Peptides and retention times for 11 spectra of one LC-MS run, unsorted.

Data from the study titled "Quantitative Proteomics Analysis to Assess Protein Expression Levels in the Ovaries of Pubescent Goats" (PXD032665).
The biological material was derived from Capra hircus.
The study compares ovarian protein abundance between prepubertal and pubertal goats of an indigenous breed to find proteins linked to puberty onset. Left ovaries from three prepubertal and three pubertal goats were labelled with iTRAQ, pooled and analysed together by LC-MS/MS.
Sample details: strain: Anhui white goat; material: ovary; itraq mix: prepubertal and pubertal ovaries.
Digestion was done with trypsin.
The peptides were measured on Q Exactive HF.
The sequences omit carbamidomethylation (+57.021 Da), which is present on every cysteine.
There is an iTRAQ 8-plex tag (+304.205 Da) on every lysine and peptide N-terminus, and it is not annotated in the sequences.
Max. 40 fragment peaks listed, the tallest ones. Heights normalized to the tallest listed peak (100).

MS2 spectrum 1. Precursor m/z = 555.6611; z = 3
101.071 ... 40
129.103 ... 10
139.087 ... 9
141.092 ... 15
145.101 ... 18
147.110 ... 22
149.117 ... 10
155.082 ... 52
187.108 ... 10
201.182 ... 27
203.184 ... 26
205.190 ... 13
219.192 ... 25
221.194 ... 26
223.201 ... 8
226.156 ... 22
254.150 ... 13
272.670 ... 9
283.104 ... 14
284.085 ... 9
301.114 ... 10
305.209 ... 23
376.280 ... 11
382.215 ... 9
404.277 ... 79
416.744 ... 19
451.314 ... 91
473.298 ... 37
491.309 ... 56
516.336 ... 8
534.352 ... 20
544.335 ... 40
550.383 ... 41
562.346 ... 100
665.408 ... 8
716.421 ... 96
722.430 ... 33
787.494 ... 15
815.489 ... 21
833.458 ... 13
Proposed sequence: VSAPGVQGDVK, 99%
Annotation:
| m/z | ion |
|---|---|
| 562.346 | b3 |
| 716.421 | b5 |
| 451.314 | y1 |
| 404.277 | b1 |
| 491.309 | b2 |
| 155.082 | internal-PG |
| 550.383 | y2 |
| 544.335 | b3-18 |
| 101.071 | Q immonium |
| 473.298 | b2-18 |
| 722.430 | y4 |
| 305.209 | cleaved tag |
| 815.489 | b6 |
| 534.352 | a3 |
| 416.744 | y5-18^2 |
| 787.494 | a6 |
| 254.150 | internal-PGV |
| 833.458 | y5-17 |
| 376.280 | a1 |
| 301.114 | internal-QGD |
| 665.408 | y3 |
Retention time: 31.0 min

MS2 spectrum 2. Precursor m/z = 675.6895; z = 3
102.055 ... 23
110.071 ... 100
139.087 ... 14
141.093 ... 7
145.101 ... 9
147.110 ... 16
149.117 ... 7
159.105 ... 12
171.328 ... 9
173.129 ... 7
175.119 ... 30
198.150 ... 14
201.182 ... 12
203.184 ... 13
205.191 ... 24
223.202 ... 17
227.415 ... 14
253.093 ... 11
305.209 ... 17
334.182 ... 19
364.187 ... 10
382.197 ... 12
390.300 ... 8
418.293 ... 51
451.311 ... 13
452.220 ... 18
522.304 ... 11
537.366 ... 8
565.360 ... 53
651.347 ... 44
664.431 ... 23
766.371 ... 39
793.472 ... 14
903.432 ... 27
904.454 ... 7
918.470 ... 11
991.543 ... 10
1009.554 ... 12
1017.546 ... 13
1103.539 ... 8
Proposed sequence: LFVEESIHDEFVTR, 99%
Annotation:
| m/z | ion |
|---|---|
| 110.071 | H immonium |
| 565.360 | b2 |
| 418.293 | b1 |
| 651.347 | y5 |
| 766.371 | y6 |
| 175.119 | y1 |
| 903.432 | y7 |
| 664.431 | b3 |
| 102.055 | E immonium |
| 452.220 | y7^2 |
| 793.472 | b4 |
| 1009.554 | b6 |
| 522.304 | y4 |
| 253.093 | internal-HD |
| 991.543 | b6-18 |
| 1103.539 | y9 |
| 537.366 | a2 |
| 390.300 | a1 |
Retention time: 49.4 min

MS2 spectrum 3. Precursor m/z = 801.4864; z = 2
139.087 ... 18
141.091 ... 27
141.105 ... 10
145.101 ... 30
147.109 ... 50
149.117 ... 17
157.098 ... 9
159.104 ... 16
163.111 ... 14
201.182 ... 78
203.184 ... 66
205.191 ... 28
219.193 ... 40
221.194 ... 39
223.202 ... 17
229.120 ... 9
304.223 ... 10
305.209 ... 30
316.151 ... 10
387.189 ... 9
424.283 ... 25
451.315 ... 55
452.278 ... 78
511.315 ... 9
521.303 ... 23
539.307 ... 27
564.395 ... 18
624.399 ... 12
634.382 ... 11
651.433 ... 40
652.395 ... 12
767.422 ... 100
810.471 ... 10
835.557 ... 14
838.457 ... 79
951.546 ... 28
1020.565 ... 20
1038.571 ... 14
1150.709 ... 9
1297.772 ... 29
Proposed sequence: FSLDAISLK, 99%
Annotation:
| m/z | ion |
|---|---|
| 767.422 | b4 |
| 838.457 | b5 |
| 452.278 | b1 |
| 451.315 | y1 |
| 651.433 | y3 |
| 305.209 | cleaved tag |
| 951.546 | b6 |
| 539.307 | b2 |
| 424.283 | a1 |
| 521.303 | b2-18 |
| 1020.565 | b7-18 |
| 564.395 | y2 |
| 1038.571 | b7 |
| 835.557 | y5 |
| 652.395 | b3 |
| 624.399 | a3 |
| 634.382 | b3-18 |
| 316.151 | internal-SLD |
| 1150.709 | y8 |
| 511.315 | a2 |
Retention time: 51.0 min

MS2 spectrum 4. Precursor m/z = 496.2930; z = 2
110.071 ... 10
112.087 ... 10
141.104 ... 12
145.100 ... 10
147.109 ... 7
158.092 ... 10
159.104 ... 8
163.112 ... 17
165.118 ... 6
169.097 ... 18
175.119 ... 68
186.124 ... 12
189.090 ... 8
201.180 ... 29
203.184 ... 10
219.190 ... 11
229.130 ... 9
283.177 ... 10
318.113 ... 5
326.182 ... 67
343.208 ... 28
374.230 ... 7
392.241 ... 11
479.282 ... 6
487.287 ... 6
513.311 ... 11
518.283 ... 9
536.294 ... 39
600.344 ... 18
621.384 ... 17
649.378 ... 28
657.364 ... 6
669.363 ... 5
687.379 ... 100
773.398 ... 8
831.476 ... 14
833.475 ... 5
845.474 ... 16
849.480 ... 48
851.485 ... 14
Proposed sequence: SSGLPAR, 95%
Annotation:
| m/z | ion |
|---|---|
| 175.119 | y1 |
| 326.182 | y3-17 |
| 536.294 | b3 |
| 649.378 | b4 |
| 343.208 | y3 |
| 169.097 | internal-PA |
| 600.344 | y6 |
| 621.384 | a4 |
| 513.311 | y5 |
| 392.241 | b1 |
| 112.087 | R-17 immonium |
| 158.092 | y1-17 |
| 518.283 | b3-18 |
| 229.130 | y2-17 |
| 487.287 | parent-18^2 |
| 479.282 | b2 |
Retention time: 21.1 min

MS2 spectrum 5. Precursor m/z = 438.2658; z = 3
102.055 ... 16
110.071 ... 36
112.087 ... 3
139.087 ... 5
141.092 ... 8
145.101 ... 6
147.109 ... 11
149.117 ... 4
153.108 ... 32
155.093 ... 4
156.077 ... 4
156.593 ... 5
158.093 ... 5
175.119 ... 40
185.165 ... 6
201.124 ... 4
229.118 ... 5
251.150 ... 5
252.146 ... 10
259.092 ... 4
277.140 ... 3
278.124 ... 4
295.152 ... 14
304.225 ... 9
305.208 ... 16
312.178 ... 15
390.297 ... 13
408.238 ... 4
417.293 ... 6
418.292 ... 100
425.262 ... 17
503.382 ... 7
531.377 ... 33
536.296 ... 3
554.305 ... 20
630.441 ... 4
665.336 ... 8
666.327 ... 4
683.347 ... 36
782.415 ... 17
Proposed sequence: LLVEEIHR, 99%
Annotation:
| m/z | ion |
|---|---|
| 418.292 | b1 |
| 175.119 | y1 |
| 110.071 | H immonium |
| 683.347 | y5 |
| 531.377 | b2 |
| 554.305 | y4 |
| 782.415 | y6 |
| 425.262 | y3 |
| 102.055 | E immonium |
| 312.178 | y2 |
| 295.152 | y2-17 |
| 665.336 | y5-18 |
| 503.382 | a2 |
| 156.593 | y2^2 |
| 158.093 | y1-17 |
| 229.118 | internal-VE |
| 251.150 | internal-IH |
| 666.327 | y5-17 |
| 259.092 | internal-EE |
| 201.124 | internal-VE-28 |
| 408.238 | y3-17 |
| 536.296 | y4-18 |
| 112.087 | R-17 immonium |
Retention time: 38.6 min

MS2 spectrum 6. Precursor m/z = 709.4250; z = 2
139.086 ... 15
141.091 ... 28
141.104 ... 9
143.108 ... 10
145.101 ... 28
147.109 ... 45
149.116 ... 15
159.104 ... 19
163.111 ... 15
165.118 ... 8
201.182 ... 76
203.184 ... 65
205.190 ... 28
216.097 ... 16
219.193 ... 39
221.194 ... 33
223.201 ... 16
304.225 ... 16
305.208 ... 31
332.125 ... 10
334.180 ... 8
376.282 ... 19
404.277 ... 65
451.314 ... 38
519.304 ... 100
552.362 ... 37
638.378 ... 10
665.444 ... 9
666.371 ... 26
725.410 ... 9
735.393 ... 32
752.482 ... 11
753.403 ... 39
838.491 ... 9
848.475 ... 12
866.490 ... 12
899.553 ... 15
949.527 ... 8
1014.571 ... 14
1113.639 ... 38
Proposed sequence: VDFSITK, 99%
Annotation:
| m/z | ion |
|---|---|
| 519.304 | b2 |
| 404.277 | b1 |
| 753.403 | b4 |
| 451.314 | y1 |
| 552.362 | y2 |
| 735.393 | b4-18 |
| 305.208 | cleaved tag |
| 666.371 | b3 |
| 376.282 | a1 |
| 899.553 | y5 |
| 1014.571 | y6 |
| 866.490 | b5 |
| 848.475 | b5-18 |
| 752.482 | y4 |
| 638.378 | a3 |
| 725.410 | a4 |
| 838.491 | a5 |
| 665.444 | y3 |
| 949.527 | b6-18 |
Retention time: 40.6 min

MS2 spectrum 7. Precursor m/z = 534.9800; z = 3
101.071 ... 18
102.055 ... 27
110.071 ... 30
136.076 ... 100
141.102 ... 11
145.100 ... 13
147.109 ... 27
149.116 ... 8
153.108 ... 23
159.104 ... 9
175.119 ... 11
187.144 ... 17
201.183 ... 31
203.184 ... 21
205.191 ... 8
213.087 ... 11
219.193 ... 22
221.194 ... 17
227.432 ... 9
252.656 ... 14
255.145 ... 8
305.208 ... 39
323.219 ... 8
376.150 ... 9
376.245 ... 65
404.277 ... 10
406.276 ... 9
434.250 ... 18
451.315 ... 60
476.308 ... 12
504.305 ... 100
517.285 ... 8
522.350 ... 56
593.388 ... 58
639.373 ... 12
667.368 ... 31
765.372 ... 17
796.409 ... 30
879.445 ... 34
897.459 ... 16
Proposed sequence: AQYETIAAK, 99%
Annotation:
| m/z | ion |
|---|---|
| 504.305 | b2 |
| 136.076 | Y immonium |
| 376.245 | b1 |
| 451.315 | y1 |
| 593.388 | y3 |
| 522.350 | y2 |
| 305.208 | cleaved tag |
| 879.445 | b5-18 |
| 667.368 | b3 |
| 796.409 | b4 |
| 102.055 | E immonium |
| 101.071 | Q immonium |
| 897.459 | b5 |
| 639.373 | a3 |
| 476.308 | a2 |
Retention time: 30.9 min

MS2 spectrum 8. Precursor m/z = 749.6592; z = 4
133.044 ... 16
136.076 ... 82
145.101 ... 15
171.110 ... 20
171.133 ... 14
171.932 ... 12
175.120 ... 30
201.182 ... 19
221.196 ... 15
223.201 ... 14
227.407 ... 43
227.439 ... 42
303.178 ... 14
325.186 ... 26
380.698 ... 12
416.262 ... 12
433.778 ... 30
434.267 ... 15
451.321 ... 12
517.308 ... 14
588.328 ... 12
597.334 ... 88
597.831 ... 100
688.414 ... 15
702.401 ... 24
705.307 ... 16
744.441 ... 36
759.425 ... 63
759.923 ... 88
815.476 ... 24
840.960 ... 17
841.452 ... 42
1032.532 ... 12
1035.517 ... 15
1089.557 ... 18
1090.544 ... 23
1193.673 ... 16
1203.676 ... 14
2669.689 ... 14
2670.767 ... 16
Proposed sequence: EKPDDPLNYLIGGCAGGLTLGAR, 99%
Annotation:
| m/z | ion |
|---|---|
| 597.831 | b5^2 isotope |
| 597.334 | b5^2 |
| 759.923 | b8^2 isotope |
| 136.076 | Y immonium |
| 759.425 | b8^2 |
| 744.441 | y8 |
| 175.120 | y1 |
| 433.778 | b2^2 |
| 325.186 | internal-PLN |
| 815.476 | y9 |
| 702.401 | b7^2 |
| 1089.557 | y12 |
| 840.960 | b9^2 |
| 1193.673 | b5 |
| 133.044 | C(cam) immonium |
| 517.308 | y5 |
| 303.178 | y3 |
| 1032.532 | y11 |
| 588.328 | b5-18^2 |
| 416.262 | y4 |
Retention time: 54.6 min

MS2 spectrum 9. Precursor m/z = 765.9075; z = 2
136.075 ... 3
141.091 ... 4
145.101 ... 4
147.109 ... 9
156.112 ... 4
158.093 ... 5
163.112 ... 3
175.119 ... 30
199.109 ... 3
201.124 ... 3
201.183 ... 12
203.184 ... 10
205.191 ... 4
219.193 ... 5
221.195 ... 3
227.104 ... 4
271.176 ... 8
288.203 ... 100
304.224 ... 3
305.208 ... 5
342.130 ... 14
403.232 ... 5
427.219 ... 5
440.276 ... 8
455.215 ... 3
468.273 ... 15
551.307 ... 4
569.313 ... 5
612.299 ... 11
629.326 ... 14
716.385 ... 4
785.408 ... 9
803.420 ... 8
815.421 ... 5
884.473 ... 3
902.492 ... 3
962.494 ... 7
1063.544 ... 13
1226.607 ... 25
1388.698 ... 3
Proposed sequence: YTFSVPEDIR, 99%
Annotation:
| m/z | ion |
|---|---|
| 288.203 | y2 |
| 175.119 | y1 |
| 468.273 | b1 |
| 342.130 | internal-PED |
| 629.326 | y5 |
| 1063.544 | y9 |
| 612.299 | y5-17 |
| 785.408 | b4-18 |
| 803.420 | b4 |
| 440.276 | a1 |
| 271.176 | y2-17 |
| 962.494 | y8 |
| 815.421 | y7 |
| 569.313 | b2 |
| 158.093 | y1-17 |
| 403.232 | y3 |
| 551.307 | b2-18 |
| 227.104 | internal-PE |
| 716.385 | b3 |
| 884.473 | b5-18 |
| 136.075 | Y immonium |
| 455.215 | internal-PEDI |
| 902.492 | b5 |
| 199.109 | internal-PE-28 |
Retention time: 44.1 min

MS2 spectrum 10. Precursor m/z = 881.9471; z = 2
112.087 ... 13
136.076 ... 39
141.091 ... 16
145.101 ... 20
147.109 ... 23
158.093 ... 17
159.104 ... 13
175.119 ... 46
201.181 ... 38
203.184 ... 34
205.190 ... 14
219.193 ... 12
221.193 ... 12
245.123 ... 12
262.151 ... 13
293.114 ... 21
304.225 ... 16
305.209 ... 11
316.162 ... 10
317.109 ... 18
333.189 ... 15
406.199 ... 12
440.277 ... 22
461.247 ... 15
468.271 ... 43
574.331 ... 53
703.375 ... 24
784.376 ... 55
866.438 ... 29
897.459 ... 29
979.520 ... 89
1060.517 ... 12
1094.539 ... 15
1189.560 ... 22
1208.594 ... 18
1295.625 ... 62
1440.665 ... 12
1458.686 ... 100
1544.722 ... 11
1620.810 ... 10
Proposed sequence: YSNDLYELQASR, 99%
Annotation:
| m/z | ion |
|---|---|
| 979.520 | y8 |
| 1295.625 | y11 |
| 784.376 | b4 |
| 574.331 | y5 |
| 175.119 | y1 |
| 468.271 | b1 |
| 136.076 | Y immonium |
| 897.459 | b5 |
| 866.438 | y7 |
| 703.375 | y6 |
| 440.277 | a1 |
| 1189.560 | b7 |
| 293.114 | internal-YE |
| 1208.594 | y10 |
| 317.109 | internal-SND |
| 158.093 | y1-17 |
| 1094.539 | y9 |
| 333.189 | y3 |
| 461.247 | y4 |
| 112.087 | R-17 immonium |
| 262.151 | y2 |
| 1060.517 | b6 |
| 245.123 | y2-17 |
| 406.199 | internal-LYE |
| 316.162 | y3-17 |
Retention time: 39.8 min

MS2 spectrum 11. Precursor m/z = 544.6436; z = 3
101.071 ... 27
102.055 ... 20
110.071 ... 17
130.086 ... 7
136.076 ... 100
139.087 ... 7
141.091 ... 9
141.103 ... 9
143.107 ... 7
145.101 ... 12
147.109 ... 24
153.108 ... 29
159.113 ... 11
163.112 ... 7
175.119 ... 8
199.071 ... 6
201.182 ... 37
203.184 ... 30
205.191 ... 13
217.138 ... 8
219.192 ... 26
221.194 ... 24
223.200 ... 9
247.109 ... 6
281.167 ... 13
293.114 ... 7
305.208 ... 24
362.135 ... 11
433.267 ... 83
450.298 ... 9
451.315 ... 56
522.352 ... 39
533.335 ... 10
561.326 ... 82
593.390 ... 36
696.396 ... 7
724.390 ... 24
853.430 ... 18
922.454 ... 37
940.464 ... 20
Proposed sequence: QQYESVAAK, 99%
Annotation:
| m/z | ion |
|---|---|
| 136.076 | Y immonium |
| 433.267 | b1 |
| 561.326 | b2 |
| 451.315 | y1 |
| 522.352 | y2 |
| 922.454 | b5-18 |
| 593.390 | y3 |
| 101.071 | Q immonium |
| 305.208 | cleaved tag |
| 724.390 | b3 |
| 102.055 | E immonium |
| 940.464 | b5 |
| 853.430 | b4 |
| 533.335 | a2 |
| 696.396 | a3 |
| 293.114 | internal-YE |
Retention time: 27.8 min